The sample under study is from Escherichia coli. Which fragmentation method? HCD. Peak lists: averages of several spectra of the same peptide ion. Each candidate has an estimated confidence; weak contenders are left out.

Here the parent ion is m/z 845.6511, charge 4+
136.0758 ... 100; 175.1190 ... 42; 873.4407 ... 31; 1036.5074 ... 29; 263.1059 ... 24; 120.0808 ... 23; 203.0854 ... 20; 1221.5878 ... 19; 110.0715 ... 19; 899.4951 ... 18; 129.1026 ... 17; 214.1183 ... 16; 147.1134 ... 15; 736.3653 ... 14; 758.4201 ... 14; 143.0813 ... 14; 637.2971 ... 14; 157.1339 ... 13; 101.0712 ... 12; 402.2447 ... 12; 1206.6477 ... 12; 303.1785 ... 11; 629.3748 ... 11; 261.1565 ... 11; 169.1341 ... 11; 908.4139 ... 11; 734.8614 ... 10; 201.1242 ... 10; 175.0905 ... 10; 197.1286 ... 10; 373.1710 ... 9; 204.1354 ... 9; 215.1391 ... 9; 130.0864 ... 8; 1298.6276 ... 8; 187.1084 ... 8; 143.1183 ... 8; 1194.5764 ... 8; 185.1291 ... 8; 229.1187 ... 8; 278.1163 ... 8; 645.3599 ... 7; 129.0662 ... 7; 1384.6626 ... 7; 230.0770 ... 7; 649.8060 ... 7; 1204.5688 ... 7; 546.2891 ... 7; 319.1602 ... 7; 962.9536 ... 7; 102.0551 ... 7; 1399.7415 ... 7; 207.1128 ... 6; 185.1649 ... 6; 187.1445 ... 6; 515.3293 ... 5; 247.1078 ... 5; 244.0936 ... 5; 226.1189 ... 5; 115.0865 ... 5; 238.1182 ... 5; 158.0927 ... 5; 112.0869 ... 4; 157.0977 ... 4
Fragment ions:
| m/z | ion |
|---|---|
| 101.0712 | immonium Q |
| 102.0551 | immonium E |
| 110.0715 | immonium H |
| 112.0869 | immonium R-NH3 |
| 120.0808 | immonium F |
| 129.0662 | internal GA |
| 129.1026 | internal VG-CO |
| 136.0758 | immonium Y |
| 157.0977 | internal VG |
| 157.1339 | a2 |
| 158.0927 | y1-NH3 |
| 175.1190 | y1 |
| 185.1291 | b2 |
| 201.1242 | internal EV-CO |
| 229.1187 | internal EV |
| 230.0770 | internal ND |
| 244.0936 | internal EN |
| 263.1059 | internal FD |
| 303.1785 | y2 |
| 402.2447 | y3 |
| 515.3293 | y4 |
| 629.3748 | y5 |
| 637.2971 | b6 |
| 649.8060 | b12^2+ |
| 734.8614 | b14^2+ |
| 736.3653 | b7 |
| 758.4201 | y6 |
| 873.4407 | y7 |
| 908.4139 | b9 |
| 962.9536 | b19^2+ |
| 1036.5074 | b10 |
| 1204.5688 | y10-NH3 |
| 1221.5878 | y10 |
| 1298.6276 | b12 |
| 1384.6626 | y11 |
Ranked matches:
- ALEGHEVGDKFDVAVGANDAYGQYDENLVQR (firm)
Mods: none
Elemental formula: C146H219N41O52
Calculated mass: 3378.5753 Da
Intensity explained: 66%
Protein's organism: Escherichia coli
Stretches of unproven order: A1-L2, E3-E6, G8-D9, F11-D12, V13-A14, V15-D19, G22-Y24